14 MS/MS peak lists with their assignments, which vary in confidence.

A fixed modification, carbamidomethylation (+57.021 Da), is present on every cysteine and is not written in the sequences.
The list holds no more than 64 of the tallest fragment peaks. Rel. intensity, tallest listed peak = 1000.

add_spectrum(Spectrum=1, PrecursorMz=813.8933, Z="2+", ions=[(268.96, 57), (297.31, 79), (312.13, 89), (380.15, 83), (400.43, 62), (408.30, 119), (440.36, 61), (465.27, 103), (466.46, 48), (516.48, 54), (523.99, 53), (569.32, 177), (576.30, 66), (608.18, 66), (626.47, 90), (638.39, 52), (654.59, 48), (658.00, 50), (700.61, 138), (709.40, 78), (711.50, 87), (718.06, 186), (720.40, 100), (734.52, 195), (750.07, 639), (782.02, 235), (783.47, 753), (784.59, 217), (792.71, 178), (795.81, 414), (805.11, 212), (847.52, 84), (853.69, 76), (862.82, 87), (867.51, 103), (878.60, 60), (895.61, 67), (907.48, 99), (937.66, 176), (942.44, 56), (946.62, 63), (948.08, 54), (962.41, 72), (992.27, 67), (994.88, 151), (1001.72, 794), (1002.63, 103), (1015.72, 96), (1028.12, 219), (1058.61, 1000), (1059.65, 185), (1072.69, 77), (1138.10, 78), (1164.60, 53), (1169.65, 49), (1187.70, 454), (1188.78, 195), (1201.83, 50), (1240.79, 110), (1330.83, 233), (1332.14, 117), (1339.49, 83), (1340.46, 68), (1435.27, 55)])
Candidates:
1) AGPAE[Methyl]EGPSGPM[Oxidation]EVLR (75%)
2) AGPAE[Methyl]EGPSGP[Oxidation]MEVLR (5%)
3) AGPAEE[Methyl]GPSGPM[Oxidation]EVLR (5%)
Positional isomers that this scan does not fully resolve.
Assignments (best match): 297.31 (b4), 440.36 (b5), 516.48 (y4), 569.32 (b6), 626.47 (b7), 750.07 (y14++), 805.11 (prec-H2O++), 867.51 (b10), 946.62 (b11-H2O), 1001.72 (y9), 1002.63 (y9 isotope), 1058.61 (y10), 1059.65 (y10 isotope), 1169.65 (y11-H2O), 1187.70 (y11), 1188.78 (y11 isotope), 1330.83 (y12)

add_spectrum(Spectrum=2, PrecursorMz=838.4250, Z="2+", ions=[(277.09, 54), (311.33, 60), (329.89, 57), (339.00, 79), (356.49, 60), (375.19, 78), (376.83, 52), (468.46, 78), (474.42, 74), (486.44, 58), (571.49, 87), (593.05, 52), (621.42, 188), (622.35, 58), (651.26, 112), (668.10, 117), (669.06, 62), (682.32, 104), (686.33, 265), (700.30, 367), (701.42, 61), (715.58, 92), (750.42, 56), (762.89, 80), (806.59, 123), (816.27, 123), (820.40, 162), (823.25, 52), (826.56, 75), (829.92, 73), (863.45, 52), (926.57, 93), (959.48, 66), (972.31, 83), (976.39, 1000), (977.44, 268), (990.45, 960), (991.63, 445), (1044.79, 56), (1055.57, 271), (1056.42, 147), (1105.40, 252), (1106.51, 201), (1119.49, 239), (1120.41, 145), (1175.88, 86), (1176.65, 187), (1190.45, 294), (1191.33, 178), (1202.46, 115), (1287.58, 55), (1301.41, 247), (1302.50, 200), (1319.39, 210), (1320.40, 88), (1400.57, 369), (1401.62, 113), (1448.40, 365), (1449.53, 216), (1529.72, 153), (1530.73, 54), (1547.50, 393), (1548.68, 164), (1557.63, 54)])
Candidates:
1) KVEEAE[Methyl]PEEFVVEK (40%)
2) KVEE[Methyl]AEPEEFVVEK (25%)
3) KVEEAEPE[Methyl]EFVVEK (15%)
Positional isomers that this scan does not fully resolve.
Assignments (best match): 339.00 (b3-H2O), 375.19 (y3), 474.42 (y4), 621.42 (y5), 622.35 (y5 isotope), 651.26 (b11++ or y11-H2O++), 682.32 (b6-H2O), 700.30 (b6), 701.42 (b6 isotope), 750.42 (y6), 926.57 (b8), 959.48 (y8-NH3), 976.39 (y8), 977.44 (y8 isotope), 1055.57 (b9), 1056.42 (b9 isotope), 1119.49 (y9), 1120.41 (y9 isotope), 1190.45 (y10), 1191.33 (y10 isotope), 1202.46 (b10), 1301.41 (b11), 1302.50 (b11 isotope), 1319.39 (y11), 1320.40 (y11 isotope), 1400.57 (b12), 1401.62 (b12 isotope), 1448.40 (y12), 1449.53 (y12 isotope), 1529.72 (b13), 1547.50 (y13), 1548.68 (y13 isotope)

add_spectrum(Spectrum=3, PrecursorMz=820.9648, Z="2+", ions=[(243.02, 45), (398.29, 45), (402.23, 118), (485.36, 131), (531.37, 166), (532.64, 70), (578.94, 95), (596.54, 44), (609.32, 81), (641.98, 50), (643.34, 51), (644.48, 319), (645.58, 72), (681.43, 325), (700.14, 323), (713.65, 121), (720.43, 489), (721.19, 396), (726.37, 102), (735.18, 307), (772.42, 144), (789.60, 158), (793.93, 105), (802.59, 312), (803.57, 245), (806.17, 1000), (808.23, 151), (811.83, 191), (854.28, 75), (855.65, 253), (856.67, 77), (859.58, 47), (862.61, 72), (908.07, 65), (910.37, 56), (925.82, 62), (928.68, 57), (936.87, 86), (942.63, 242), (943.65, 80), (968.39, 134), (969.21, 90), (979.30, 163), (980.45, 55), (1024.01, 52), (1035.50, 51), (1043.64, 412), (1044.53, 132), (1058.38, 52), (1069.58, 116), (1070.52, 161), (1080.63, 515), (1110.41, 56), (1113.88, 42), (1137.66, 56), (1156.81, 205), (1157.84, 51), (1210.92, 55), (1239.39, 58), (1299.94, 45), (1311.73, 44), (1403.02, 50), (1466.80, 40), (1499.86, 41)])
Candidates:
1) [Delta:H(2)C(2)]-SELELTLGKLEQVR (85%)
Assignments: 243.02 (b2), 402.23 (y3), 485.36 (b4), 531.37 (y4), 578.94 (y10++), 644.48 (y5), 645.58 (y5 isotope), 681.43 (b6-H2O), 700.14 (y12++), 772.42 (y6), 811.83 (prec-H2O++), 942.63 (y8), 943.65 (y8 isotope), 1043.64 (y9), 1044.53 (y9 isotope), 1156.81 (y10), 1157.84 (y10 isotope), 1466.80 (b13)

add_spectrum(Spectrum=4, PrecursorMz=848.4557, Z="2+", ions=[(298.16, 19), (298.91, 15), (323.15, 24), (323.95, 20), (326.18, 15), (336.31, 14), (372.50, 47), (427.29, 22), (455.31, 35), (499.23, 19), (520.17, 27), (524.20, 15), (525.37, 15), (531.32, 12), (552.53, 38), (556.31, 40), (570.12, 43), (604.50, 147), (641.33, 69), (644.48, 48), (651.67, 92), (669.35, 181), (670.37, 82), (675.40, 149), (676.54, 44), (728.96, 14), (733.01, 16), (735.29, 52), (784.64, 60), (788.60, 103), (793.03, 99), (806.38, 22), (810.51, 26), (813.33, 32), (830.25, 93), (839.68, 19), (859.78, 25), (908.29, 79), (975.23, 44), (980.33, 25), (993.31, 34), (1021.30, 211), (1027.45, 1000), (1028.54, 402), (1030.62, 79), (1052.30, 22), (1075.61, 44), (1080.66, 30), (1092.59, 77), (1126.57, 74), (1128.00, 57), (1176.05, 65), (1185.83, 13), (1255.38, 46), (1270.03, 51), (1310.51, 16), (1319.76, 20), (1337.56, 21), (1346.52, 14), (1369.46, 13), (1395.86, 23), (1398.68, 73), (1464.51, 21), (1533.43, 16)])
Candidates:
1) TPVEE[Methyl]VPAAIAPFQGR (75%)
2) TPVE[Methyl]EVPAAIAPFQGR (10%)
Positional isomers that this scan does not fully resolve.
Assignments (best match): 298.16 (b3), 427.29 (b4), 570.12 (b5), 604.50 (y5), 641.33 (a6), 669.35 (b6), 670.37 (b6 isotope), 675.40 (y6), 676.54 (y6 isotope), 788.60 (y7), 908.29 (b9), 1021.30 (b10), 1027.45 (y10), 1028.54 (y10 isotope), 1092.59 (b11), 1126.57 (y11), 1398.68 (y13)

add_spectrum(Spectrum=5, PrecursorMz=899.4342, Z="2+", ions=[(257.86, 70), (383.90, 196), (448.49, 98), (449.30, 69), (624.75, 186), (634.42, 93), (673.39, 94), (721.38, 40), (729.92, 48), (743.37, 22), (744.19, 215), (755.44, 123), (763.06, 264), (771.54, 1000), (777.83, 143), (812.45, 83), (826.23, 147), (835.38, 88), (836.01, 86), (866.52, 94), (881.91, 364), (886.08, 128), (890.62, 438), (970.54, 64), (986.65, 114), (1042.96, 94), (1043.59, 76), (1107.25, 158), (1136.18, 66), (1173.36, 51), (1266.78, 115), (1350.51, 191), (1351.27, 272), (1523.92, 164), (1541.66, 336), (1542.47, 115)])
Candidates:
1) KKPE[Methyl]EEGSAHQDTAEK (30%)
2) KKPEEE[Methyl]GSAHQDTAEK (30%)
3) KKPEE[Methyl]EGSAHQDTAEK (30%)
Positional isomers that this scan does not fully resolve.
Assignments (best match): 448.49 (y4), 673.39 (y6-H2O), 755.44 (b6), 771.54 (y14++), 812.45 (b7), 835.38 (y15++), 890.62 (prec-H2O++), 970.54 (b9), 986.65 (y9), 1043.59 (y10), 1350.51 (b12), 1541.66 (y14), 1542.47 (y14 isotope)

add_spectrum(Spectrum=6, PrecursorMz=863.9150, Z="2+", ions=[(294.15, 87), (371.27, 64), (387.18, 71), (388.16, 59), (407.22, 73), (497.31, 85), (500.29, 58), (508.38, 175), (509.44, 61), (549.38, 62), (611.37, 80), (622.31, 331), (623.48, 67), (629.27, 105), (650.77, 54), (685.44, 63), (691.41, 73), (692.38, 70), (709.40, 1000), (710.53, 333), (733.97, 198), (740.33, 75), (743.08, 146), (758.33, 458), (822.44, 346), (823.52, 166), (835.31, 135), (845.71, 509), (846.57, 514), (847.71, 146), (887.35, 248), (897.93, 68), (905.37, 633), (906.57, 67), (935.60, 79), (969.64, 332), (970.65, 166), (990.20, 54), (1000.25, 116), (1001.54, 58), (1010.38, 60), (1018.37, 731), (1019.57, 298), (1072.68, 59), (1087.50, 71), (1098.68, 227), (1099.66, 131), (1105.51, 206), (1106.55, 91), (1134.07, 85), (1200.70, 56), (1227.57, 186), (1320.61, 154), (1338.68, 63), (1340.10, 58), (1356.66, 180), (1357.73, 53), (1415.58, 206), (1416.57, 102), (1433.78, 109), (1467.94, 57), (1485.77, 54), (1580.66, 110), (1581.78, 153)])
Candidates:
1) [Acetyl]-AEQEEEFISNTLFK (90%)
Assignments: 294.15 (y2), 371.27 (b3), 407.22 (y3), 500.29 (b4), 508.38 (y4), 509.44 (y4 isotope), 611.37 (b5-H2O), 622.31 (y5), 623.48 (y5 isotope), 629.27 (b5), 691.41 (y6-H2O), 709.40 (y6), 710.53 (y6 isotope), 733.97 (y12-H2O++), 740.33 (b6-H2O), 743.08 (y12++), 758.33 (b6), 822.44 (y7), 823.52 (y7 isotope), 887.35 (b7-H2O), 905.37 (b7), 906.57 (b7 isotope), 969.64 (y8), 970.65 (y8 isotope), 1001.54 (b8-NH3), 1018.37 (b8), 1019.57 (b8 isotope), 1087.50 (b9-H2O), 1098.68 (y9), 1099.66 (y9 isotope), 1105.51 (b9), 1106.55 (b9 isotope), 1227.57 (y10), 1320.61 (b11), 1338.68 (y11-H2O), 1356.66 (y11), 1357.73 (y11 isotope), 1415.58 (b12-H2O), 1416.57 (b12-H2O isotope), 1433.78 (b12), 1580.66 (b13)

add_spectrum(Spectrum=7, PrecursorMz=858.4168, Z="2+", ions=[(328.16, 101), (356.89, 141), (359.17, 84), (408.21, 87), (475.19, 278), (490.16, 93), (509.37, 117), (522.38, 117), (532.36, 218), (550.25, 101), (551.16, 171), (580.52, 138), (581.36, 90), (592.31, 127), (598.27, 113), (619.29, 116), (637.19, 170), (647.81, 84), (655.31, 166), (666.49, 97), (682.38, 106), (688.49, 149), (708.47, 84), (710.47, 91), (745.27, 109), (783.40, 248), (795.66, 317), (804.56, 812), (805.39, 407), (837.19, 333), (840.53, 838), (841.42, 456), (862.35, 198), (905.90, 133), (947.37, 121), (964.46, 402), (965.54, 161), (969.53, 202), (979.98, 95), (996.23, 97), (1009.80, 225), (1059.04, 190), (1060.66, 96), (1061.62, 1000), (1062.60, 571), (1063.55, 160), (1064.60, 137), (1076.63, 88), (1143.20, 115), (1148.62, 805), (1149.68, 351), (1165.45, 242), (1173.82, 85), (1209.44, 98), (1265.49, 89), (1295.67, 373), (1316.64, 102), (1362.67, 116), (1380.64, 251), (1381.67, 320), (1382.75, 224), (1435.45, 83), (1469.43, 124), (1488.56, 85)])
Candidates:
1) FGSEFSPE[Methyl]LQASFQK (85%)
Assignments: 509.37 (y4), 550.25 (b5-H2O), 580.52 (y5), 637.19 (b6-H2O), 655.31 (b6), 708.47 (y6), 964.46 (y8), 965.54 (y8 isotope), 1061.62 (y9), 1062.60 (y9 isotope), 1148.62 (y10), 1149.68 (y10 isotope), 1295.67 (y11)

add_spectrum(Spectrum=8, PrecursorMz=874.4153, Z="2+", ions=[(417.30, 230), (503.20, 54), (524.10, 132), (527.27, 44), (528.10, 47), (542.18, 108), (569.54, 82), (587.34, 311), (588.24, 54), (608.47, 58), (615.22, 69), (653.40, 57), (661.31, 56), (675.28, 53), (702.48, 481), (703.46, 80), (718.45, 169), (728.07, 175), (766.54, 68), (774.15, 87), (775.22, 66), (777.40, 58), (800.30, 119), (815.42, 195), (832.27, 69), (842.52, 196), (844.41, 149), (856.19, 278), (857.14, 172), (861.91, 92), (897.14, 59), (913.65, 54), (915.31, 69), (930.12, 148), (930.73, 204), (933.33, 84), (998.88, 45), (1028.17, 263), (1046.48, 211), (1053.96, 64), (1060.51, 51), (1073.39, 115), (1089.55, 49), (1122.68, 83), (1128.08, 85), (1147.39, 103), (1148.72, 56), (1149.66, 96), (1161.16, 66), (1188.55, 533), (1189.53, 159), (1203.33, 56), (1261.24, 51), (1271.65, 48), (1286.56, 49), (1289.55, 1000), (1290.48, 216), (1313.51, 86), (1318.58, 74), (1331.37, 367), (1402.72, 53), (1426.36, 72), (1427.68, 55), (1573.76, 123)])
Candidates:
1) ESEITDE[Methyl]DIDGILER (90%)
Assignments: 417.30 (y3), 542.18 (b5-H2O), 587.34 (y5), 588.24 (y5 isotope), 675.28 (b6), 702.48 (y6), 703.46 (y6 isotope), 766.54 (y13++), 800.30 (b7-H2O), 815.42 (y7), 915.31 (b8-H2O), 933.33 (b8), 1046.48 (b9), 1073.39 (y9), 1188.55 (y10), 1189.53 (y10 isotope), 1271.65 (y11-H2O), 1289.55 (y11), 1290.48 (y11 isotope), 1313.51 (b12-H2O), 1331.37 (b12), 1402.72 (y12), 1573.76 (b14)

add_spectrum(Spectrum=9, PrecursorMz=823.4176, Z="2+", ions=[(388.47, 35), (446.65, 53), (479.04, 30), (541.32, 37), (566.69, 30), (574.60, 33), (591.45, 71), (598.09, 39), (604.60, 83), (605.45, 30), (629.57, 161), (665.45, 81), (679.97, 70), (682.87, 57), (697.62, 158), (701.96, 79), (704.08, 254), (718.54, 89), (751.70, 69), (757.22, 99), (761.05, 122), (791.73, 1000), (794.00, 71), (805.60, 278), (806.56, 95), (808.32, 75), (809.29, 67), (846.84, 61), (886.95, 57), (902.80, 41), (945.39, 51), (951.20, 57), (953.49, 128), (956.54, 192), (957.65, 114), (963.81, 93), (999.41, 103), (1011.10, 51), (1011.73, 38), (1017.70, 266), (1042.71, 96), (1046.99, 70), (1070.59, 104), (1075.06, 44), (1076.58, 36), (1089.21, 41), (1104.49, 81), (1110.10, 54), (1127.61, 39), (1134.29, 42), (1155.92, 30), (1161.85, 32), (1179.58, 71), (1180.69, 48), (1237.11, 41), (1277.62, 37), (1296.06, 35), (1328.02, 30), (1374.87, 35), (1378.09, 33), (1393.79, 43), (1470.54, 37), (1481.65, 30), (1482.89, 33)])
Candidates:
1) [Delta:H(2)C(2)]-LIVDHNIADYM[Oxidation]TAK (90%)
Assignments: 604.60 (b5), 605.45 (b5 isotope), 629.57 (y5), 697.62 (y12++), 718.54 (b6), 902.80 (b8), 1017.70 (b9), 1042.71 (y9), 1161.85 (y10-H2O), 1179.58 (y10), 1277.62 (y11-NH3), 1393.79 (y12), 1482.89 (b13-NH3)

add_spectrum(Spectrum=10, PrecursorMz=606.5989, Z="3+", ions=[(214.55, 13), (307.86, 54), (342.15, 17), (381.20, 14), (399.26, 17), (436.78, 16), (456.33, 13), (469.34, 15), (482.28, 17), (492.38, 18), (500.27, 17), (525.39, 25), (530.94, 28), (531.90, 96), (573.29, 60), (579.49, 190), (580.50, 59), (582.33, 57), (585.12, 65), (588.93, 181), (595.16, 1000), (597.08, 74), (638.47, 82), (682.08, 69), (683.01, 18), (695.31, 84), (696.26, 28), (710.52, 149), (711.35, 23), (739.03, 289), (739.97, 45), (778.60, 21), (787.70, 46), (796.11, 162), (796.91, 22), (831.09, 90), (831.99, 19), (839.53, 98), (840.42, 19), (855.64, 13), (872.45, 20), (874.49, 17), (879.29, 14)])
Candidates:
1) [Delta:H(2)C(2)]-GGSNGGSNVGM[Oxidation]EDGERPR (85%)
Assignments: 307.86 (y5++), 531.90 (y9++), 638.47 (y11++), 682.08 (y12++), 710.52 (y13++), 739.03 (y14++), 796.11 (y15++), 839.53 (y16++)

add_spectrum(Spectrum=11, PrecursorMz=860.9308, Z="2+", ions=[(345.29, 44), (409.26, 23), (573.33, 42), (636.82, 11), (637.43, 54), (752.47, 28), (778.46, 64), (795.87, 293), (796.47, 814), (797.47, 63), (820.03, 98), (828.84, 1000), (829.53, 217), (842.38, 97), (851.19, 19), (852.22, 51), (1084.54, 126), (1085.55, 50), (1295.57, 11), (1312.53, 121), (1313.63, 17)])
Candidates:
1) [Acetyl]-RTVQSLEIDLDSM[Oxidation]R (30%)
Assignments: 409.26 (y3), 637.43 (y5), 752.47 (y6), 852.22 (prec-H2O++), 1084.54 (b9), 1085.55 (b9 isotope), 1295.57 (b11-NH3), 1312.53 (b11), 1313.63 (b11 isotope)

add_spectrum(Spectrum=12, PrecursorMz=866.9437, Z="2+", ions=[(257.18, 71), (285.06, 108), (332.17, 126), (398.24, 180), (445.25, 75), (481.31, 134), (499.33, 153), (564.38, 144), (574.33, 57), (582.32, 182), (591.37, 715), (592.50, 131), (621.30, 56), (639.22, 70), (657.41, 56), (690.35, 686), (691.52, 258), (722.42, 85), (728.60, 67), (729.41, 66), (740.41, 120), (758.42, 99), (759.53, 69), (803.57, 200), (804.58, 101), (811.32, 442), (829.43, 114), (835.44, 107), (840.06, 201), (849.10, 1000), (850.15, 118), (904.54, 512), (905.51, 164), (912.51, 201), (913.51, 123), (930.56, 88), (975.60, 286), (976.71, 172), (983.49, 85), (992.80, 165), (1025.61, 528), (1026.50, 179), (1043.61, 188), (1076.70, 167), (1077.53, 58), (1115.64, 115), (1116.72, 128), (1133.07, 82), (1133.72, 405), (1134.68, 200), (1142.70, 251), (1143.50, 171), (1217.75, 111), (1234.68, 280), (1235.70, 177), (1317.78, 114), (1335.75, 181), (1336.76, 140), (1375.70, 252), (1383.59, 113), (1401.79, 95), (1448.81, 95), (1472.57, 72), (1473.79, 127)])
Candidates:
1) [Delta:H(2)C(2)]-EELTTGTATIVCVANK (85%)
Assignments: 257.18 (a2), 285.06 (b2), 332.17 (y3), 398.24 (b3), 481.31 (b4-H2O), 499.33 (b4), 574.33 (y5-NH3), 582.32 (b5-H2O), 591.37 (y5), 592.50 (y5 isotope), 639.22 (b6-H2O), 657.41 (b6), 690.35 (y6), 691.52 (y6 isotope), 740.41 (b7-H2O), 758.42 (b7), 803.57 (y7), 804.58 (y7 isotope), 829.43 (b8), 904.54 (y8), 905.51 (y8 isotope), 912.51 (b9-H2O), 913.51 (b9-H2O isotope), 930.56 (b9), 975.60 (y9), 976.71 (y9 isotope), 1025.61 (b10-H2O), 1026.50 (b10-H2O isotope), 1043.61 (b10), 1076.70 (y10), 1077.53 (y10 isotope), 1115.64 (y11-H2O), 1133.72 (y11), 1134.68 (y11 isotope), 1142.70 (b11), 1143.50 (b11 isotope), 1234.68 (y12), 1235.70 (y12 isotope), 1317.78 (y13-H2O), 1335.75 (y13), 1336.76 (y13 isotope), 1401.79 (b13), 1448.81 (y14)

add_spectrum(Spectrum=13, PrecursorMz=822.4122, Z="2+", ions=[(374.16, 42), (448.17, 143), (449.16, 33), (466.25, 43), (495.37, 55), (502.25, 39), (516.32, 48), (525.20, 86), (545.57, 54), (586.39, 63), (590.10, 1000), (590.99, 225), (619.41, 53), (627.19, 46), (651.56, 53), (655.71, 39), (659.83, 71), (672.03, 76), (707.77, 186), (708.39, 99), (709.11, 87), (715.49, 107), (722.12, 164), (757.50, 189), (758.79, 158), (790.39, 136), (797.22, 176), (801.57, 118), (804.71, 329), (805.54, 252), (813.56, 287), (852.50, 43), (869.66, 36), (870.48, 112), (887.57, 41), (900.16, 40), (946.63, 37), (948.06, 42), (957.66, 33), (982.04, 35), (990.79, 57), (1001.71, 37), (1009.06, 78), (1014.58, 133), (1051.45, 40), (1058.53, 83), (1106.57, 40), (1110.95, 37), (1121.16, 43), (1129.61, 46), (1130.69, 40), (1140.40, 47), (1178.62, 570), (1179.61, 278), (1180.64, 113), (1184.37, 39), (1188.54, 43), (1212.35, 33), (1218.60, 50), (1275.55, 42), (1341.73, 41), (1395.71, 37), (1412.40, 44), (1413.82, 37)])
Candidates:
1) SNTM[Dioxidation]PPNLGNAGLLGR (90%)
Assignments: 448.17 (b4-H2O), 466.25 (b4), 586.39 (y6), 590.10 (y12++), 722.12 (y14++), 757.50 (y8), 813.56 (prec-H2O++), 852.50 (y9-H2O), 870.48 (y9), 887.57 (b8), 1058.53 (b10), 1129.61 (b11), 1130.69 (b11 isotope), 1178.62 (y12), 1179.61 (y12 isotope), 1341.73 (y13), 1395.71 (b14-NH3)

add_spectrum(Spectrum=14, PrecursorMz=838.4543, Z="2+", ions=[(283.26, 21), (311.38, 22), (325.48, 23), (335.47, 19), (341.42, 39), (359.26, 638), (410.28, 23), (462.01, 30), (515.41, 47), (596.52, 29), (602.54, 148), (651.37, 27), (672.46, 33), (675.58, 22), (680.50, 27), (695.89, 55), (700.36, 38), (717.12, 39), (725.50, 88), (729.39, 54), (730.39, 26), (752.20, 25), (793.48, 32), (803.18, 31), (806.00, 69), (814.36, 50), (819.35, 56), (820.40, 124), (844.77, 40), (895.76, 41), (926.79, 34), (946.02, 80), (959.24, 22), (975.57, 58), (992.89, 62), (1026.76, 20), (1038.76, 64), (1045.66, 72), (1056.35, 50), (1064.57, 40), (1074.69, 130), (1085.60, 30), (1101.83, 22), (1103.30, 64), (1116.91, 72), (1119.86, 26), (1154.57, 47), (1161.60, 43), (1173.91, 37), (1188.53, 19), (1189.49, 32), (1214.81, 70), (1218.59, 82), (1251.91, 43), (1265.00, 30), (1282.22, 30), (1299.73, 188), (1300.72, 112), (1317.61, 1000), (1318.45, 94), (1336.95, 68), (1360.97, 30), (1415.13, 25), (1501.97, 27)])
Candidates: no peptide assigned

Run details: The sample was obtained from Homo sapiens. Digestion of the proteins employed trypsin. The fragment scans are low resolution (about ±0.5 m/z).